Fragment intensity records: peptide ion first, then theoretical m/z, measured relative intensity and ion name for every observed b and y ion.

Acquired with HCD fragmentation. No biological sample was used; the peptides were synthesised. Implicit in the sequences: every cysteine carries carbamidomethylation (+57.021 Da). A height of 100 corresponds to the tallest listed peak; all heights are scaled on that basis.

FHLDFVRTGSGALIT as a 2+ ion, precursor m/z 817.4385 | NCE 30
(120.0655,2.3) [y1+]
(233.1496,11.4) [y2+]
(285.1346,100.0) [b2+]
(346.2336,0.6) [y3+]
(398.2187,28.1) [b3+]
(508.7693,0.4) [b8++]
(513.2456,8.8) [b4+]
(537.2800,0.9) [b9++]
(580.7960,1.6) [b10++]
(609.3067,12.3) [b11++]
(618.8328,0.6) [y12++]
(644.8253,87.5) [b12++]
(660.3140,4.1) [b5+]
(701.3673,62.2) [b13++]
(719.3934,0.4) [y8+]
(743.9042,10.0) [y14++]
(757.9094,12.7) [b14++]
(759.3824,3.4) [b6+]
(875.4945,6.2) [y9+]
(915.4835,2.7) [b7+]
(974.5629,5.1) [y10+]
(1016.5312,0.9) [b8+]
(1073.5527,1.2) [b9+]
(1121.6313,8.7) [y11+]
(1160.5847,0.9) [b10+]
(1217.6062,2.0) [b11+]
(1236.6583,19.9) [y12+]
(1288.6433,14.0) [b12+]
(1349.7423,32.0) [y13+]
(1401.7274,17.9) [b13+]
(1486.8013,0.5) [y14+]
(1514.8114,0.6) [b14+]

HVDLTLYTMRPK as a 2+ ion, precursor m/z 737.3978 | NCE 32
(147.1128,3.7) [y1+]
(237.1346,93.3) [b2+]
(244.1656,9.0) [y2+]
(352.1616,27.3) [b3+]
(400.2667,2.6) [y3+]
(465.2456,14.1) [b4+]
(531.3072,4.3) [y4+]
(566.2933,7.2) [b5+]
(615.8186,6.6) [b10++]
(619.3341,1.1) [y10++]
(632.3549,12.9) [y5+]
(664.3450,1.5) [b11++]
(668.8683,2.0) [y11++]
(679.3774,5.6) [b6+]
(795.4182,24.0) [y6+]
(842.4407,3.3) [b7+]
(908.5023,21.1) [y7+]
(1009.5499,32.0) [y8+]
(1122.6340,25.1) [y9+]
(1230.6300,1.8) [b10+]
(1237.6609,100.0) [y10+]
(1336.7294,28.1) [y11+]

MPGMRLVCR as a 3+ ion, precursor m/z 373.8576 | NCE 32
(175.1190,22.4) [y1+]
(286.1220,1.0) [b3+]
(335.1496,5.5) [y2+]
(352.2052,1.7) [y5++]
(417.7255,5.2) [y6++]
(434.2180,6.4) [y3+]
(446.2362,66.1) [y7++]
(494.7626,100.0) [y8++]
(547.3021,12.3) [y4+]

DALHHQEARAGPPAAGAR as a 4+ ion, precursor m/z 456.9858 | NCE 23
(175.1190,4.8) [y1+]
(187.0713,11.9) [b2+]
(187.6110,7.5) [y4++]
(246.1561,3.4) [y2+]
(271.6559,2.5) [y6++]
(287.6403,2.4) [b5++]
(303.1775,32.8) [y3+]
(320.1823,1.5) [y7++]
(351.6695,4.1) [b6++]
(374.2146,70.8) [y4+]
(396.1953,22.4) [b11+++]
(416.1908,3.3) [b7++]
(417.8899,2.4) [y13+++]
(428.5462,59.9) [b12+++]
(437.2143,3.7) [b4+]
(445.2518,37.0) [y5+]
(460.8971,5.9) [b13+++]
(463.5762,14.1) [y14+++]
(484.5761,35.7) [b14+++]
(497.7807,7.6) [y11++]
(508.2552,3.3) [b15+++]
(509.2625,41.4) [y15+++]
(527.2623,1.3) [b16+++]
(542.3045,20.2) [y6+]
(546.9572,51.1) [y16+++]
(562.3020,11.7) [y12++]
(565.2785,1.0) [b10++]
(570.6363,7.4) [y17+++]
(574.2732,9.2) [b5+]
(593.7892,100.0) [b11++]
(626.3312,8.5) [y13++]
(642.3156,13.6) [b12++]
(694.8607,12.4) [y14++]
(726.3605,33.0) [b14++]

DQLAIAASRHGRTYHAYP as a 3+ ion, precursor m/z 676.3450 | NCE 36
(116.0706,53.7) [y1+]
(244.0928,100.0) [b2+]
(279.1339,16.7) [y2+]
(357.1768,25.2) [b3+]
(428.2140,10.9) [b4+]
(612.3351,5.1) [b6+]
(672.8314,6.3) [y11++]
(683.3723,5.3) [b7+]
(743.8685,26.5) [y13++]
(800.4106,36.7) [y14++]
(835.9291,72.9) [y15++]
(839.4321,26.4) [b15++]
(874.9506,19.8) [b16++]
(892.4712,57.5) [y16++]
(956.4822,6.2) [b17++]
(956.5004,6.2) [y17++]
(1101.5225,4.2) [y9+]

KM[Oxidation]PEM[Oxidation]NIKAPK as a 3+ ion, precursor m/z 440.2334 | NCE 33
(147.1128,24.6) [y1+]
(222.1525,1.3) [y4++]
(244.1656,100.0) [y2+]
(251.6201,1.6) [b4++]
(276.1376,19.9) [b2+]
(278.6945,2.2) [y5++]
(315.2027,38.2) [y3+]
(325.1378,4.8) [b5++]
(335.7159,1.4) [y6++]
(373.1904,1.8) [b3+]
(382.1593,2.1) [b6++]
(409.2336,3.3) [y7++]
(443.2976,35.7) [y4+]
(473.7549,4.4) [y8++]
(502.2330,18.2) [b4+]
(522.2813,53.8) [y9++]
(538.2674,8.7) [b9++]
(556.3817,10.3) [y5+]
(586.7938,1.6) [b10++]
(595.7990,4.2) [y10++]
(649.2684,5.8) [b5+]
(670.4246,9.0) [y6+]
(763.3113,8.2) [b6+]
(817.4600,6.4) [y7+]
(876.3954,5.4) [b7+]
(946.5026,4.8) [y8+]

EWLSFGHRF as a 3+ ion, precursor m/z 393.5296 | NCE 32
(166.0863,6.4) [y1+]
(230.1268,9.5) [y3++]
(258.6375,17.0) [y4++]
(316.1292,1.2) [b2+]
(322.1874,8.9) [y2+]
(332.1717,30.1) [y5++]
(375.6877,30.5) [y6++]
(432.2298,8.1) [y7++]
(459.2463,15.1) [y3+]
(516.2678,100.0) [y4+]
(663.3362,35.5) [y5+]
(750.3682,44.1) [y6+]
(863.4523,1.6) [y7+]

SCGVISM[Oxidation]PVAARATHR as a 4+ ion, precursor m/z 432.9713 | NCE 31
(175.1190,14.2) [y1+]
(248.0699,6.3) [b2+]
(305.0914,9.2) [b3+]
(326.8579,5.0) [y9+++]
(356.2041,0.7) [y6++]
(391.7226,15.3) [y7++]
(404.1598,12.7) [b4+]
(413.2256,0.6) [y3+]
(441.2568,9.4) [y8++]
(484.2627,1.8) [y4+]
(489.7832,100.0) [y9++]
(517.2439,2.3) [b5+]
(563.3009,2.8) [y10++]
(604.2759,0.8) [b6+]
(606.8170,5.9) [y11++]
(663.3589,2.2) [y12++]

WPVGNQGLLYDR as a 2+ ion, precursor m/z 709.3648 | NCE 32
(175.1190,32.0) [y1+]
(284.1393,14.5) [b2+]
(290.1459,8.9) [y2+]
(383.2078,24.7) [b3+]
(440.2292,3.0) [b4+]
(453.2092,20.9) [y3+]
(554.2722,4.1) [b5+]
(566.2933,22.5) [y4+]
(567.7988,3.2) [y10++]
(616.3251,71.6) [y11++]
(679.3774,7.4) [y5+]
(736.3988,40.3) [y6+]
(852.4363,1.2) [b8+]
(864.4574,16.4) [y7+]
(978.5003,18.6) [y8+]
(1035.5217,100.0) [y9+]
(1134.5902,53.8) [y10+]
(1231.6429,41.9) [y11+]

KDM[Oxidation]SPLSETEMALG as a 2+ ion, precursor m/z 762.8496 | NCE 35
(189.1234,70.0) [y2+]
(244.1292,9.1) [b2+]
(260.1605,10.4) [y3+]
(391.1646,8.6) [b3+]
(478.1966,19.5) [b4+]
(503.2315,24.1) [b9++]
(567.7528,18.5) [b10++]
(688.3334,54.1) [b6+]
(775.3655,24.0) [b7+]
(904.4081,38.3) [b8+]
(1005.4557,17.8) [b9+]
(1134.4983,100.0) [b10+]
(1265.5388,11.9) [b11+]
(1336.5759,18.7) [b12+]